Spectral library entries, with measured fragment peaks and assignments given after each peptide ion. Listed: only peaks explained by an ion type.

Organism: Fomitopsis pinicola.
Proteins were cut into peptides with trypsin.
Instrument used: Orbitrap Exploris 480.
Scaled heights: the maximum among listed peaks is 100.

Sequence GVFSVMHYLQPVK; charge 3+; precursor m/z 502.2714
<peaks>
129.102 = 100 <a2>
120.081 = 77 <imm F>
343.232 = 24 <y3>
157.097 = 15 <b2>
442.755 = 15 <y7++>
147.113 = 13 <y1>
747.448 = 10 <y6>
884.493 = 10 <y7>
601.325 = 9 <y10++>
1015.557 = 8 <y8>
136.075 = 7 <imm Y>
</peaks>
Confidence in the match: 99%